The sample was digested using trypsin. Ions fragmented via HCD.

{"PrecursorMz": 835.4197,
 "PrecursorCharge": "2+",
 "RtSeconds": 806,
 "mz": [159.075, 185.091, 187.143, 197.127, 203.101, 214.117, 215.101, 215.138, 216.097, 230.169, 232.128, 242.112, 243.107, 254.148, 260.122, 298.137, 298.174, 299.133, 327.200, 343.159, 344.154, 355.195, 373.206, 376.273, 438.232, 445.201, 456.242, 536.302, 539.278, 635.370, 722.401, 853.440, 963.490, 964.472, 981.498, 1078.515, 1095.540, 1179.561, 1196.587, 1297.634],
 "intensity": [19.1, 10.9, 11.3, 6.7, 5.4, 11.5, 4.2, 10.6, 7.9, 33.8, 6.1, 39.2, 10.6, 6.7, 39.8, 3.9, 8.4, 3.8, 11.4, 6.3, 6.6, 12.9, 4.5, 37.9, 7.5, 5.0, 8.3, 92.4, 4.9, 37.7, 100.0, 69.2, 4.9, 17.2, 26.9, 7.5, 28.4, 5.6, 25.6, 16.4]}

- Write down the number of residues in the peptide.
  A total of 13 residues.

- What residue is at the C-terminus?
  Residue: lysine (K).

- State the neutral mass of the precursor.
  The calculation (m/z − 1.00728) × 2 returns 1668.825 Da.

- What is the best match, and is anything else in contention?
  {"TGTLTTNQMSVC[Carbamidomethyl]K[TMT6plex]": 0.99}

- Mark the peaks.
  * 722.401 = y4
* 536.302 = y2
* 853.440 = y5
* 260.122 = b3
* 242.112 = b3-18
* 376.273 = y1
* 635.370 = y3
* 230.169 = tag ion
* 1095.540 = y7
* 981.498 = y6
* 1196.587 = y8
* 159.075 = b2
* 964.472 = y6-17
* 1297.634 = y9
* 355.195 = b4-18
* 187.143 = internal-TL-28
* 185.091 = internal-TT-18
* 215.138 = internal-TL
* 243.107 = internal-NQ
* 456.242 = b5-18
* 216.097 = internal-TN
* 1078.515 = y7-17
* 197.127 = internal-TL-18
* 344.154 = internal-TNQ
* 232.128 = a3
* 1179.561 = y8-17
* 203.101 = internal-TT
* 445.201 = internal-TTNQ
* 963.490 = y6-18
* 373.206 = b4